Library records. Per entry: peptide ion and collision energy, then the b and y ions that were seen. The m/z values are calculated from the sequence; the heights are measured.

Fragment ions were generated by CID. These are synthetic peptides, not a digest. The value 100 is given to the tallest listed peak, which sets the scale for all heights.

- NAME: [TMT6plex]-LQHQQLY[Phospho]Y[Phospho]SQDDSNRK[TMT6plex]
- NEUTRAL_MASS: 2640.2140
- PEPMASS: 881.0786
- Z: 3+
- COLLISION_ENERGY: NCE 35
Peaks
  848.479 <100> y5
  424.743 <3> y5²⁺
  832.831 <3> y10²⁺
  864.489 <3> b5
  367.230 <2> y4²⁺
  839.865 <2> b10²⁺
  376.276 <1> y1
  471.313 <1> b2
  736.430 <1> b4

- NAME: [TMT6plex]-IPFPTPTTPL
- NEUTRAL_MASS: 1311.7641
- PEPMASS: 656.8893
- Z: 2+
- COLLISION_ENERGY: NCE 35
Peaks
  1084.624 <100> b8
  229.155 <38> y2
  785.476 <37> b5
  528.303 <31> y5
  587.375 <17> b3
  726.403 <13> y7
  970.524 <10> y9
  343.254 <9> b1
  629.350 <5> y6
  983.576 <5> b7
  330.202 <3> y3

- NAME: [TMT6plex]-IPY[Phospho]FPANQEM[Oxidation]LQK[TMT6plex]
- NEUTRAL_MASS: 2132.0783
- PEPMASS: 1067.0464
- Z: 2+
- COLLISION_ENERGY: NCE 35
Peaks
  1790.839 <100> y12
  895.923 <66> y12²⁺
  343.254 <55> b1
  1303.688 <30> y9
  1693.786 <19> y11
  376.276 <13> y1
  830.405 <13> b4
  1135.598 <13> y7
  1021.555 <11> y6
  998.495 <10> b6
  1240.596 <10> b8
  764.454 <8> y4
  847.397 <7> y11²⁺
  1369.639 <7> b9
  1629.759 <7> b11
  893.496 <6> y5
  1112.538 <6> b7
  1757.817 <6> b12
  504.334 <5> y2
  617.418 <5> y3
  1450.756 <5> y10
  652.348 <3> y9²⁺
  683.337 <3> b3
  725.882 <3> y10²⁺
  1206.635 <3> y8
  927.458 <2> b5
  1516.674 <2> b10
  440.307 <1> b2

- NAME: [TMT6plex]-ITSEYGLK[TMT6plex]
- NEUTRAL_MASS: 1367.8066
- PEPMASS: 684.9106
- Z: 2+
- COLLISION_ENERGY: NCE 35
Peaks
  1026.567 <100> y7
  709.445 <64> y4
  660.377 <54> b4
  546.381 <46> y3
  376.276 <43> y1
  343.254 <39> b1
  925.519 <38> y6
  993.545 <27> b7
  823.440 <26> b5
  880.461 <25> b6
  444.302 <20> b2
  838.487 <17> y5
  489.360 <13> y2
  531.334 <12> b3
  513.787 <4> y7²⁺

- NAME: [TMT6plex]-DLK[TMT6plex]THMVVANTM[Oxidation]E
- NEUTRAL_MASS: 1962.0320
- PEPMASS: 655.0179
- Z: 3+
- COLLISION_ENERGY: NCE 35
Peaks
  691.915 <100> b8²⁺
  784.455 <89> b10²⁺
  727.434 <75> b9²⁺
  642.381 <45> b7²⁺
  834.979 <41> b11²⁺
  592.847 <19> b6²⁺
  581.224 <13> y5
  396.144 <12> y3
  295.096 <11> y2
  527.326 <9> b5²⁺
  908.497 <9> b12²⁺
  680.292 <7> y6
  345.197 <5> b1
  510.186 <5> y4
  809.928 <5> y12²⁺
  408.273 <3> b3²⁺
  458.797 <3> b4²⁺
  524.234 <3> y9²⁺
  779.360 <3> y7
  753.386 <1> y11²⁺
  815.539 <1> b3
  910.401 <1> y8

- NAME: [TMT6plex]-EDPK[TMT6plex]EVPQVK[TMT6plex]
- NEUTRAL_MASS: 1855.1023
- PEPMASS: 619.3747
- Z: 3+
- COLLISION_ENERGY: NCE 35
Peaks
  691.942 <100> y8²⁺
  474.240 <39> b2
  578.834 <31> b6²⁺
  700.456 <21> y4
  529.300 <20> b5²⁺
  475.344 <9> y2
  376.276 <3> y1
  799.524 <3> y5
  359.213 <2> b1
  464.787 <2> y6²⁺
  740.924 <2> b9²⁺
  350.731 <1> y4²⁺
  749.456 <1> y9²⁺
  1156.661 <1> b6

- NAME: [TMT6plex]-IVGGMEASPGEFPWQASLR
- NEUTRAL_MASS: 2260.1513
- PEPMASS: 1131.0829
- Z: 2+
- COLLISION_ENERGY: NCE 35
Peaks
  1287.648 <100> y11
  974.518 <83> b8
  816.449 <57> b6
  887.486 <56> b7
  1004.531 <53> y8
  857.463 <52> y7
  1374.680 <47> y12
  1445.717 <42> y13
  1257.635 <36> b11
  1819.843 <31> y17
  1404.703 <30> b12
  1918.912 <29> y18
  687.406 <23> b5
  556.366 <19> b4
  442.323 <16> b2
  1574.760 <15> y14
  343.254 <13> b1
  499.344 <10> b3
  1762.822 <10> y16
  1190.595 <9> y10
  1705.800 <7> y15
  446.272 <4> y4
  760.410 <4> y6
  574.331 <3> y5
  1687.835 <3> b14
  1815.894 <3> b15
  1886.931 <3> b16
  375.235 <2> y3
  1071.571 <2> b9
  1133.574 <1> y9
  1973.963 <1> b17